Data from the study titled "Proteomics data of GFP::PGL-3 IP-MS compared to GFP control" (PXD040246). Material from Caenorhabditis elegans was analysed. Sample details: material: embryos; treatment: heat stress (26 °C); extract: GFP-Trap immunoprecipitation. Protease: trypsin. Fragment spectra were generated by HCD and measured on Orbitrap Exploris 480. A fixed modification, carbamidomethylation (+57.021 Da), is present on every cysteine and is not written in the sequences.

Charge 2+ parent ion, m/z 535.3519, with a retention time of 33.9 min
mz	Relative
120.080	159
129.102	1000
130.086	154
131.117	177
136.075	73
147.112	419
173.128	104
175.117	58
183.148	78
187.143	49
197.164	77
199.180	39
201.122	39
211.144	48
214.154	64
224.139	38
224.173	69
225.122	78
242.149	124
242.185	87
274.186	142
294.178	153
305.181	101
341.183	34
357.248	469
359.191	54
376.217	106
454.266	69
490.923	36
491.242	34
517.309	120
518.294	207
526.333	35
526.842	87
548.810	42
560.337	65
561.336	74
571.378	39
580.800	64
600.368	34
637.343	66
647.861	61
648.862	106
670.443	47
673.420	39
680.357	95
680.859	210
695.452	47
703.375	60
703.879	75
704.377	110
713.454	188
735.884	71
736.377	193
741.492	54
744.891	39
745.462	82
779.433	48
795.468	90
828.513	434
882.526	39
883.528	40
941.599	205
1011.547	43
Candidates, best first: {"KLSAVTIPIK": "99%"}
Modified residues: none
Monoisotopic mass: 1068.6907 Da
Share of listed intensity explained: 45%
Backbone bonds with an ion: 7 of 9
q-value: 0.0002
Species: Caenorhabditis elegans
Order not fixed by the main ion series: S3-A4, P8-I9
Matched peaks:
147.11: y1+
357.25: y3+
571.38: y5+
670.44: y6+
828.51: y8+
941.60: y9+
242.19: b2+
600.37: b6+
713.45: b7+
129.10: y1-H2O+
130.09: y1-NH3+
224.17: b2-H2O+
526.84: parent-NH3++
359.19: internal-SAVT